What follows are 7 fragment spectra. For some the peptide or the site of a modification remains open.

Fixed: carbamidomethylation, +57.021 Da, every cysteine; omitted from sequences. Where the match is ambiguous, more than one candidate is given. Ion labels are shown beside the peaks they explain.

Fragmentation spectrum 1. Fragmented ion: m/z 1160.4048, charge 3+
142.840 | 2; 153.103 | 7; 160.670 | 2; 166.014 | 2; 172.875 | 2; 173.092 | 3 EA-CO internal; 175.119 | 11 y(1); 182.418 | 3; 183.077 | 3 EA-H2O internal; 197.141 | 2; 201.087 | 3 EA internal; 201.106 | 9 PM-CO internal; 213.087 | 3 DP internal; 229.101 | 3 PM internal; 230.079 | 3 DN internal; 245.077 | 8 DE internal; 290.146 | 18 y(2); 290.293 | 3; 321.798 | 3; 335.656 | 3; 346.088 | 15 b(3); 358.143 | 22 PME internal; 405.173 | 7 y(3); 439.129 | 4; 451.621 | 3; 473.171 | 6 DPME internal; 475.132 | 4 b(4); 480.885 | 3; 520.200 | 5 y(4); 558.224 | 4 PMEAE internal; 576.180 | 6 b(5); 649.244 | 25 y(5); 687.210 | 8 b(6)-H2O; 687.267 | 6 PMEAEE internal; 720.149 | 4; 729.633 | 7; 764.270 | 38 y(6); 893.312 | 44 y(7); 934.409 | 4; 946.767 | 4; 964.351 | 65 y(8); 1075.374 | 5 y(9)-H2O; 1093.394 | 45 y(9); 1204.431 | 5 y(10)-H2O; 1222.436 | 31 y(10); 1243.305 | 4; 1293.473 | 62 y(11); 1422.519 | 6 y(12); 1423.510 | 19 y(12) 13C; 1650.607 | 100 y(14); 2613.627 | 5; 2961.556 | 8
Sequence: DDDETEEDNNQDEYDPMEAEEAEDEDDDR at M+2 (0.55); DDDETEEDN[Deamidated]NQDEYDPMEAEEAEDEDDDR at M+1 (0.20); DDDETEEDNN[Deamidated]QDEYDPMEAEEAEDEDDDR at M+1 (0.20)

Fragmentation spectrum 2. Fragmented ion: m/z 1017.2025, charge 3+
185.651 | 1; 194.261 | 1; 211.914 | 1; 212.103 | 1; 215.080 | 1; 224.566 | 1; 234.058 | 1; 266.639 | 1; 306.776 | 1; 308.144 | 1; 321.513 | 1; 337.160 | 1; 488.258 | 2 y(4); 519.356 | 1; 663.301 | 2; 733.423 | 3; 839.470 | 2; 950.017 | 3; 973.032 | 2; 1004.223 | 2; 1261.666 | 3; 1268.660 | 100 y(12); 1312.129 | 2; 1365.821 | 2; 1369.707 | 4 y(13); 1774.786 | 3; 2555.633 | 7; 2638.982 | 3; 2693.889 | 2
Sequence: NFSGAASTSLLGPPPGLLTPPVATDLSQNAR (0.35)

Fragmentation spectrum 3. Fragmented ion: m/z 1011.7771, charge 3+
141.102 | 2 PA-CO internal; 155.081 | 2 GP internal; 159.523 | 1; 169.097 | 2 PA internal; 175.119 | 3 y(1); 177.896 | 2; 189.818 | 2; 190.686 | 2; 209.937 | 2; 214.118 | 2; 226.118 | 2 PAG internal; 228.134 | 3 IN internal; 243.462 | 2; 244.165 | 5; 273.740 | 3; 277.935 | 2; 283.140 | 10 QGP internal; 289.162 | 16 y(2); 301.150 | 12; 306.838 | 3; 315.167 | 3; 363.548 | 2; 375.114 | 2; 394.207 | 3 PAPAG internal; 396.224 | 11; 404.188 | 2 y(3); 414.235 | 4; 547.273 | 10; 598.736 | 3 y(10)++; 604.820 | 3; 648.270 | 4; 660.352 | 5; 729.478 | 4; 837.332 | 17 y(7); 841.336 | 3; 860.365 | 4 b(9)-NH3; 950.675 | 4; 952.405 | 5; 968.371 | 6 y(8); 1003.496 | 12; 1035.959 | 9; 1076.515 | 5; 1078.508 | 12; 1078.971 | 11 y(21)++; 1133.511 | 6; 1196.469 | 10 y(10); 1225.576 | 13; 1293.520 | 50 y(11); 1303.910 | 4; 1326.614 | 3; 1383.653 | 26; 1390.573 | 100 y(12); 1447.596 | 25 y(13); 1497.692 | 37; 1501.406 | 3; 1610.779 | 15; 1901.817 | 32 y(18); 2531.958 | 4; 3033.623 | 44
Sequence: GAINMGDAFSPAPAGTQGPPPMMGMNMN[Deamidated]NR (0.85)
Mods: deamidation on N28; Formula: C125H197N37O41S5; Precursor error: +0.8 ppm; Share of listed intensity explained: 51%

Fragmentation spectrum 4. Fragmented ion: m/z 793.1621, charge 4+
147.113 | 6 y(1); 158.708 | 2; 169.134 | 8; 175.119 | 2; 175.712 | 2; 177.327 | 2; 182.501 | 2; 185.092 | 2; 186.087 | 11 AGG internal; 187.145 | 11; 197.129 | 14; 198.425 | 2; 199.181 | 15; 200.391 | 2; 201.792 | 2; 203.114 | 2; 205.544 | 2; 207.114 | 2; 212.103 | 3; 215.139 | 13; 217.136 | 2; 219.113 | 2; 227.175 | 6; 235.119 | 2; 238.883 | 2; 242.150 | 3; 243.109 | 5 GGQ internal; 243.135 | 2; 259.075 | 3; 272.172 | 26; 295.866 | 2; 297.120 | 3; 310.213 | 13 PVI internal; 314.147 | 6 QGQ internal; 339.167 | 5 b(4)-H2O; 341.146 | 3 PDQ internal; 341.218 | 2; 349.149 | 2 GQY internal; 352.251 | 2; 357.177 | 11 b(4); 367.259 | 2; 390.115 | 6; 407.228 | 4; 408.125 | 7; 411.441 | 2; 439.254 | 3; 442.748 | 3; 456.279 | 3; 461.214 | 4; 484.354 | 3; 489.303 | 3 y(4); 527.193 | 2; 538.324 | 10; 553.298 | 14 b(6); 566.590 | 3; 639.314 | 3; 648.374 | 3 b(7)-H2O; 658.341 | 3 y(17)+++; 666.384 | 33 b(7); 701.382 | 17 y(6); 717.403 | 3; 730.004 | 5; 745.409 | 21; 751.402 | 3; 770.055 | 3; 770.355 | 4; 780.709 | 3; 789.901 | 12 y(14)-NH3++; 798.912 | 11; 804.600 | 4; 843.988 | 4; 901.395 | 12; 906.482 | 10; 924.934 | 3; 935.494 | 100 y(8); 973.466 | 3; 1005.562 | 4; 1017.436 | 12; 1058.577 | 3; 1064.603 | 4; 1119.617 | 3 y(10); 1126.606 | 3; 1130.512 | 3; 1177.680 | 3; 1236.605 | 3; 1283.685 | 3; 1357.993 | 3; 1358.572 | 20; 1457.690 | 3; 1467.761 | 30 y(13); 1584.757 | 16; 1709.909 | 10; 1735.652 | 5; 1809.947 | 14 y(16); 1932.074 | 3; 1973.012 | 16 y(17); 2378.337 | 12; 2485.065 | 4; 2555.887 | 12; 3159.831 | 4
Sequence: PASTPVIFAGGQAYTIQGQYAIPHPDQLTK (0.90)
Mods: none; Formula: C145H221N37O43; Precursor error: -1.6 ppm; Share of listed intensity explained: 43%

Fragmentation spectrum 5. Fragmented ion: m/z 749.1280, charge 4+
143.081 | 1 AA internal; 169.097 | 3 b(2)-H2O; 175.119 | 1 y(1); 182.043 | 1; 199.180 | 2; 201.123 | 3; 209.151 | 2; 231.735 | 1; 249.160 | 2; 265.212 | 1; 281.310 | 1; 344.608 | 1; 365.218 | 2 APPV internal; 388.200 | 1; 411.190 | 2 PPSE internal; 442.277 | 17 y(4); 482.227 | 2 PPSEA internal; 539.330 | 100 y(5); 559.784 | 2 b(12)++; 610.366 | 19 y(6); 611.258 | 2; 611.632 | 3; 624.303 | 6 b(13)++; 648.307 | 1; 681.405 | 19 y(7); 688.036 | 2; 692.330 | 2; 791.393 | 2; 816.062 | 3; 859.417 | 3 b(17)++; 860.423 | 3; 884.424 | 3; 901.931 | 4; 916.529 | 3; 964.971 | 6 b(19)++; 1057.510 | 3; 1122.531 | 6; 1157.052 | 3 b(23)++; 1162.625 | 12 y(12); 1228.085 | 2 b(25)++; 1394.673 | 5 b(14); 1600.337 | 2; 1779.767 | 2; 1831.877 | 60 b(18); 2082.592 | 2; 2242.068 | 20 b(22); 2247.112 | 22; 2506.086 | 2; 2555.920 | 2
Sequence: VSAGR[Dimethyl]GSMSSGLEFVSHNPPSEAAAPPVAR (0.35)

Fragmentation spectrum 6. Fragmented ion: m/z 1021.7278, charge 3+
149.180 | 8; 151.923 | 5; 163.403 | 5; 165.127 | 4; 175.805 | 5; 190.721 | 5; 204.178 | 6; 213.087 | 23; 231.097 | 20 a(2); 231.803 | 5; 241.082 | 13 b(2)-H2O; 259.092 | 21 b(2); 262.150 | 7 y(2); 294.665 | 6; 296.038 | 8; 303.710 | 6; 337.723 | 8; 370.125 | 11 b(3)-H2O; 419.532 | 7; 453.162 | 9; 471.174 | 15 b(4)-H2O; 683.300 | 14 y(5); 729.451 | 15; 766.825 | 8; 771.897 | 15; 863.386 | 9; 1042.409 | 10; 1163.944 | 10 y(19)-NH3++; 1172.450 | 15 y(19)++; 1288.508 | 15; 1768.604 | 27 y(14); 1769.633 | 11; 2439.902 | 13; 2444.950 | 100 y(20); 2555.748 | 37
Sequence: EEETETSDLFLHDDDDEDEDEYESR at M+1 (0.90)
Mods: none; Formula: C124H176N30O61; Share of listed intensity explained: 51%

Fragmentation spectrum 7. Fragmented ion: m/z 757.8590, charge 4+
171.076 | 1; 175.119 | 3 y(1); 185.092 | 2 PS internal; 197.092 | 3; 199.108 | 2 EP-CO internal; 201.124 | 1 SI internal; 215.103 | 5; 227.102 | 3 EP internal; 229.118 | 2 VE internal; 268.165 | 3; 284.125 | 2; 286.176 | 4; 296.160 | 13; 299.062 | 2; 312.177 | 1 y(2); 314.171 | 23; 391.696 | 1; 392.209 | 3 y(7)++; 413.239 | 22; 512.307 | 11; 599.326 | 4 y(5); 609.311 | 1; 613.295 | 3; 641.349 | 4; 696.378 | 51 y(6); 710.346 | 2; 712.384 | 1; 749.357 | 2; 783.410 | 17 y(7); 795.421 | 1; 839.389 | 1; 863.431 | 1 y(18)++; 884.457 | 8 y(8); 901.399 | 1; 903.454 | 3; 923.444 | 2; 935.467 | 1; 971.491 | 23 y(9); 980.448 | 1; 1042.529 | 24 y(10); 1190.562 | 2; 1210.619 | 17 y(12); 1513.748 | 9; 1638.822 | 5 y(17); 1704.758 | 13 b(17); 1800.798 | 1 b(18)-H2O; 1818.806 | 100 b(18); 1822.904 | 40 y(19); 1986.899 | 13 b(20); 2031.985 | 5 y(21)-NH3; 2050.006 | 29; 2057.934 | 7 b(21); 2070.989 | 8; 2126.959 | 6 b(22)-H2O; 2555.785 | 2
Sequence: AT[Phospho]VVVEATEPEPSGSIGNPAASTSPSLSHR (0.60); ATVVVEAT[Phospho]EPEPSGSIGNPAASTSPSLSHR (0.20)

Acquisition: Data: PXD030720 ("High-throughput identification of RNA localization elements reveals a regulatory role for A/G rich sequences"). Species of origin: Mus musculus. Desthiobiotinylated in vitro transcribed RNA probes on streptavidin beads incubated with differentiated CAD or N2a cell lysate; eluates TCA-precipitated, microwave-assisted trypsin digestion; nanoAcquity UPLC with Q Exactive, HCD; MaxQuant label-free. Enzyme used for proteolysis: trypsin. Spectra from Q Exactive HF. Multiply charged fragments may be listed at their singly charged m/z, since the data were charge-deconvoluted.